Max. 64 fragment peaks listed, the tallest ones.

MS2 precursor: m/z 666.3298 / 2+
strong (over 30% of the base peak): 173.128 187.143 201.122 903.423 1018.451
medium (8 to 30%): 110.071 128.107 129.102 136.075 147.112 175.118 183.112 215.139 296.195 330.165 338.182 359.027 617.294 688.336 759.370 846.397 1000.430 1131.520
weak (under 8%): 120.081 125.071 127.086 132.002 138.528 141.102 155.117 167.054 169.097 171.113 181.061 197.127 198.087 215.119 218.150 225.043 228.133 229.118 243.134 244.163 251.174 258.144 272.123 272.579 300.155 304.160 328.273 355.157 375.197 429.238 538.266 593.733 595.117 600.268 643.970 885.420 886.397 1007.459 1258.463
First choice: VTIN[+0.9840]GSAANQAER
Assignment confidence: almost certain, 99%
Modifications: deamidation on N4 | Formula: C53H90N18O22 | Precursor error: -2.0 ppm | Matched intensity: 70% | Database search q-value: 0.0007 | Neutral mass: 1330.645 Da
Assignments: 173.13 is a(2); 175.12 is y(1); 183.11 is b(2)-H2O; 187.14 is internal-TI-CO; 197.13 is internal-TI-H2O; 201.12 is b(2); 215.14 is internal-TI; 229.12 is internal-IN[+0.9840]; 296.20 is b(3)-H2O; 304.16 is y(2); 330.17 is internal-TIN[+0.9840]; 375.20 is y(3); 600.27 is y(5)-NH3; 617.29 is y(5); 688.34 is y(6); 759.37 is y(7); 846.40 is y(8); 885.42 is y(9)-H2O; 886.40 is y(9)-NH3; 903.42 is y(9); 1000.43 is y(10)-H2O; 1018.45 is y(10)

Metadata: The protease here was trypsin. What were the spectra measured on? Q Exactive. The peak lists were processed by MaxQuant, which moves fragments of known charge to their 1+ m/z.